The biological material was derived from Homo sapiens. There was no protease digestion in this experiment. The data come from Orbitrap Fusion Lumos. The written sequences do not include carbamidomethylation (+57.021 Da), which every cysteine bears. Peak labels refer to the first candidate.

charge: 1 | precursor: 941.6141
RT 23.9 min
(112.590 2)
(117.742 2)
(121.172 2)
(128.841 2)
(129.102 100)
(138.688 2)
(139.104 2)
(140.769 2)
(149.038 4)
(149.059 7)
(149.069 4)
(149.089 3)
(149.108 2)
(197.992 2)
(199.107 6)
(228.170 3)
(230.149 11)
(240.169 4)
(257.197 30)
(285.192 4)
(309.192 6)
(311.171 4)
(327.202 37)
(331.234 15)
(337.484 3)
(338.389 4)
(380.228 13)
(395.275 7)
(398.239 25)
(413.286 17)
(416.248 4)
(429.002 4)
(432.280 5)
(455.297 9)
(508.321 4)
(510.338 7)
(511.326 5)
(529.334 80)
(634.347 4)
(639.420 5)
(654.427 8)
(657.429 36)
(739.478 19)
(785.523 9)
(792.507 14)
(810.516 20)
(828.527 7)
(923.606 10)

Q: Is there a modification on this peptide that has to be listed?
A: No.

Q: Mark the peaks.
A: 331.234 y3, 432.280 y4, 529.334 y5, 657.429 y6, 785.523 y7, 285.192 b3, 413.286 b4, 510.338 b5, 739.478 b7, 810.516 b8, 511.326 y5-H2O, 639.420 y6-H2O, 395.275 b4-H2O, 792.507 b8-H2O, 129.102 a2, 257.197 a3, 923.606 precursor-H2O, 199.107 int(PT), 228.170 int(VK), 230.149 int(TK), 309.192 int(KPT-H2O), 327.202 int(KPT), 398.239 int(PTKA), 455.297 int(KKPT)

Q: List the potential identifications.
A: GVKKPTKAL
Conf.: confident, 99%

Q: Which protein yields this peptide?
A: Branched-chain-amino-acid aminotransferase, cytosolic (BCAT1, P54687), residues 174 to 182.

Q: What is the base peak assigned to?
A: m/z: 129.102 | Ion: a2 | Description: the first 2 residues (GV), charge 1+, minus CO

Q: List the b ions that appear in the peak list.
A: b3, b4, b5, b7 and b8.

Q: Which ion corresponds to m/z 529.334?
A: It is y5 at m/z 529.334: the last 5 residues (PTKAL), charge 1+.